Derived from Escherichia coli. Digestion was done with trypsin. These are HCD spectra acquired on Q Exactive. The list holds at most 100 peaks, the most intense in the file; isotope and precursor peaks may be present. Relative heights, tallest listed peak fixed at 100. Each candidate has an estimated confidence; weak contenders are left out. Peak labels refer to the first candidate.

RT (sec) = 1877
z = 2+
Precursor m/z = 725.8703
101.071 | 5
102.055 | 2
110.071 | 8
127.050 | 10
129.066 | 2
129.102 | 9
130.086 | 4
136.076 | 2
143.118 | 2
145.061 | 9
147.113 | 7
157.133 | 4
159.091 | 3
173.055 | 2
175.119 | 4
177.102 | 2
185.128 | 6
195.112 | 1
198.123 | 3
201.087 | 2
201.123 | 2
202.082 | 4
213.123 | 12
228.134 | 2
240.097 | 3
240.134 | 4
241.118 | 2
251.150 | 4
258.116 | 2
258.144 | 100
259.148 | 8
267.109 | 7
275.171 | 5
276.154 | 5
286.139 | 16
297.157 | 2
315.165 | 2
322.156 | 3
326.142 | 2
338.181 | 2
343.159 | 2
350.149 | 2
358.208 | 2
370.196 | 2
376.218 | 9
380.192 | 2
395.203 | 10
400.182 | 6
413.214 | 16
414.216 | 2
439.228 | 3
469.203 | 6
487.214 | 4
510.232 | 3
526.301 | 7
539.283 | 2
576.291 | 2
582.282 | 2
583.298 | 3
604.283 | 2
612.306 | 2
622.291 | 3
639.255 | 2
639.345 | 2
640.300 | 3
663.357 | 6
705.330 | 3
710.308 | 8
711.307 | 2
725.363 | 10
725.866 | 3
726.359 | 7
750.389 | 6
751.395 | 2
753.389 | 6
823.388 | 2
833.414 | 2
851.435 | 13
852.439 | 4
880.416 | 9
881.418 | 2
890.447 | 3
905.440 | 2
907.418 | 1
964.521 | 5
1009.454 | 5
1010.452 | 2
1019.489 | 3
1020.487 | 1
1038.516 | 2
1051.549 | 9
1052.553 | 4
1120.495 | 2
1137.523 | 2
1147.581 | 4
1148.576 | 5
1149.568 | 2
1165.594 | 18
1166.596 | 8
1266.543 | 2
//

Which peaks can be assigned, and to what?
y1 at 147.113 | y2 at 276.154 | y3 at 413.214 | y4 at 526.301 | y5 at 663.357 | y6 at 750.389 | y7 at 851.435 | y8 at 964.521 | y9 at 1051.549 | y10 at 1165.594 | y10(2+) at 583.298 | b1 at 173.055 | b2 at 286.139 | b3 at 400.182 | b4 at 487.214 | b9 at 1038.516 | y1-H2O at 129.102 | y1-NH3 at 130.086 | y3-H2O at 395.203 | y10-H2O at 1147.581 | y10-NH3 at 1148.576 | b4-H2O at 469.203 | b5-H2O at 582.282 | b8-H2O at 907.418 | a1 at 145.061 | a2 at 258.144 | precursor(2+) at 725.866 | int SL at 201.123 | int NS at 202.082 | int IN at 228.134 | int HL at 251.150 | int HE at 267.109 | int INS-H2O at 297.157 | int INS at 315.165 | int TSH at 326.142 | int SHL at 338.181 | int LHE at 380.192 | int LTSH at 439.228 | imm E at 102.055 | imm H at 110.071 | a2+i at 259.148 | y3+i at 414.216 | y6+i at 751.395 | y7+i at 852.439 | y9+i at 1052.553 | y10+i at 1166.596

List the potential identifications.
(cam)-DINSLTSHLHEK [probable]